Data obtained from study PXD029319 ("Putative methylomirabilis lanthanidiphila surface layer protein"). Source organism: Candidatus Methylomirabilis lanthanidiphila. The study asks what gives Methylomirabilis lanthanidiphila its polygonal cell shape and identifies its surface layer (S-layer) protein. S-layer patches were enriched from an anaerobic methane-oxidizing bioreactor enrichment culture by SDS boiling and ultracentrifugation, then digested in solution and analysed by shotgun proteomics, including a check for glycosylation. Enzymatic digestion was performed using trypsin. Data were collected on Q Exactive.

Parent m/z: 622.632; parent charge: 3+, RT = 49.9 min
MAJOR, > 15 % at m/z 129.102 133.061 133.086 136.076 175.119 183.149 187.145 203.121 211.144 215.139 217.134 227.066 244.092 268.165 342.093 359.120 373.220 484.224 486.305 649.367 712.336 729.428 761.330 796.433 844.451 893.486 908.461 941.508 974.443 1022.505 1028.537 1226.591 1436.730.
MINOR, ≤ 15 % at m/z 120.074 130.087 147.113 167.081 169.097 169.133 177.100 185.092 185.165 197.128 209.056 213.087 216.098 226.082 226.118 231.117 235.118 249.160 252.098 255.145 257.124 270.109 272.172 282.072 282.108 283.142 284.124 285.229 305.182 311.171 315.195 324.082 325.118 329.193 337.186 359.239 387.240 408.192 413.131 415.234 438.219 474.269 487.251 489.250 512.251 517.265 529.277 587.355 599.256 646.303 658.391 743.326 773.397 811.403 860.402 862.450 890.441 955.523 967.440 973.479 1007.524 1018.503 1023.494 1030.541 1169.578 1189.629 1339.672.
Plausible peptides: {"DQDAPIGFNPVLDHS[+27.9949]GR": "85%"}
Mods: formylation on S15
Calculated monoisotopic mass: 1864.8704 Da
Intensity explained: 32%
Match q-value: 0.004
Peaks accounted for: {"175.12": "y1+", "216.10": "a2+", "226.08": "b2-H2O+", "227.07": "b2-NH3+", "244.09": "b2+", "268.17": "internal PIG", "284.12": "internal DAP", "311.17": "internal NPV", "342.09": "b3-NH3+", "359.12": "b3+", "413.13": "b4-NH3+", "415.23": "internal PIGF", "484.22": "y4+", "529.28": "internal PIGFN", "599.26": "y5+", "712.34": "y6+", "811.40": "y7+", "890.44": "y8-H2O+", "908.46": "y8+", "1022.51": "y9+", "1169.58": "y10+", "1226.59": "y11+", "1339.67": "y12+", "1436.73": "y13+"}